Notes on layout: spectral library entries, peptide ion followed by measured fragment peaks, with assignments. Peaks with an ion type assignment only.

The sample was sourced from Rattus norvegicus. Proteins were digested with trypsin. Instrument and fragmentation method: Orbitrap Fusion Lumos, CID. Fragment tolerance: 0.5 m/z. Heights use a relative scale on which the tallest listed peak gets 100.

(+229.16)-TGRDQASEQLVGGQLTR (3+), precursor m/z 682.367
mz[330.23] = 40 b4(2+)
mz[473.34] = 18 b7(2+)
mz[537.88] = 66 b8(2+)
mz[574.33] = 16 y5
mz[601.79] = 85 b9(2+)
mz[614.29] = 23 y6-17
mz[631.35] = 100 y6
mz[632.29] = 28 y6 isotope
mz[658.52] = 96 b10(2+)
mz[676.63] = 95 precursor-18(3+)
mz[708.03] = 69 b11(2+)
mz[730.39] = 69 y7
mz[731.40] = 23 y7 isotope
mz[736.43] = 23 b12(2+)
mz[765.05] = 15 b13(2+)
mz[829.19] = 49 b14(2+) or y15(2+)
mz[843.51] = 33 y8
mz[844.52] = 16 y8 isotope
mz[885.68] = 27 b15(2+)
mz[971.57] = 32 y9
ID confidence: near certain

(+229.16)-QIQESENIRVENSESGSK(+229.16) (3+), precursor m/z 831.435
mz[358.21] = 19 b1
mz[471.31] = 11 b2
mz[520.36] = 8 y3
mz[599.33] = 14 b3
mz[607.37] = 32 y4
mz[664.45] = 18 b9(2+)
mz[718.15] = 9 y11(2+)
mz[728.43] = 20 b4
mz[774.89] = 21 y12(2+)
mz[778.64] = 52 b11(2+)
mz[823.41] = 8 y6
mz[825.81] = 38 precursor-18(3+)
mz[883.19] = 50 y14(2+)
mz[937.44] = 25 y7
mz[943.66] = 34 b14(2+)
mz[1011.71] = 33 y16(2+)
mz[1068.39] = 100 y17(2+)
mz[1165.64] = 11 y9
ID confidence: near certain

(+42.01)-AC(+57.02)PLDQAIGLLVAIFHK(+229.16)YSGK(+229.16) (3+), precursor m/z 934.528
mz[520.46] = 3 y3
mz[663.10] = 8 y7(2+) or y14-18(3+)
mz[683.42] = 4 y4
mz[719.48] = 5 y8(2+)
mz[735.41] = 6 y16(3+)
mz[755.19] = 11 y9(2+)
mz[773.76] = 3 y17(3+)
mz[798.30] = 20 b7
mz[799.35] = 6 b7 isotope
mz[804.63] = 15 y10(2+)
mz[843.78] = 100 y19(3+)
mz[861.20] = 14 y11(2+)
mz[897.12] = 51 y20(3+)
mz[911.39] = 3 b8
mz[917.79] = 8 y12(2+)
mz[946.29] = 46 y13(2+)
mz[968.46] = 3 b9
mz[1002.77] = 29 y14(2+)
mz[1038.37] = 23 y15(2+)
mz[1081.57] = 3 b10
mz[1102.43] = 17 y16(2+)
mz[1159.92] = 23 y17(2+)
mz[1216.44] = 4 y18(2+)
mz[1264.66] = 26 y19(2+)
ID confidence: near certain